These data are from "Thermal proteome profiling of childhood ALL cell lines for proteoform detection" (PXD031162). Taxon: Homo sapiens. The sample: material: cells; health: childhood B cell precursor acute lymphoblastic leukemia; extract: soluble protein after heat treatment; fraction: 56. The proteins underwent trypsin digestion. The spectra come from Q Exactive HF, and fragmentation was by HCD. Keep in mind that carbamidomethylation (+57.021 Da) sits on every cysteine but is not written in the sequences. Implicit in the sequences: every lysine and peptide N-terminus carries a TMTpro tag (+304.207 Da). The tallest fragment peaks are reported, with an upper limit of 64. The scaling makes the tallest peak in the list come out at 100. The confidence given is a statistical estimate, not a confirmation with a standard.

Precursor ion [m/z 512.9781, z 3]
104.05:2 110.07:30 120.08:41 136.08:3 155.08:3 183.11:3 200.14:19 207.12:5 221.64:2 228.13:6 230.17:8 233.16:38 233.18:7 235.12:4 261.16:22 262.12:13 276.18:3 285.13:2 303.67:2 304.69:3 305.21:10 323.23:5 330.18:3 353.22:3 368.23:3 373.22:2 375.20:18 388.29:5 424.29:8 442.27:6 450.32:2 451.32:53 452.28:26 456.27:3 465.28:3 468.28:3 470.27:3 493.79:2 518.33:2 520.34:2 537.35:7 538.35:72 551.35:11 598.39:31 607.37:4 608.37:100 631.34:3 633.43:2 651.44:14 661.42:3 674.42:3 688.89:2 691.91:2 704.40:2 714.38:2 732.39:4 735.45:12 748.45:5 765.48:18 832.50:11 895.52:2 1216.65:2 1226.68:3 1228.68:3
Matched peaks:
451.32: y1
598.39: y2
735.45: y3
368.23: y3^2
832.50: y4
465.28: y5^2
493.79: y6^2
452.28: b1
551.35: b2
608.37: b3
470.27: b6^2
424.29: a1
155.08: int(GP)
207.12: int(PH-CO)
235.12: int(PH)
285.13: int(HF)
110.07: immonium H
120.08: immonium F
305.21: cleaved tag
Top hit: FVGPPHFK
Confidence: confident
Elemental formula: C63[13C]14H115N13[15N]4O15 | Theoretical neutral mass: 1535.9110 Da | Explained intensity: 51% | Backbone bonds with an ion: 7 of 7 | Observed mass: 1535.912 Da | Order taken from the database: none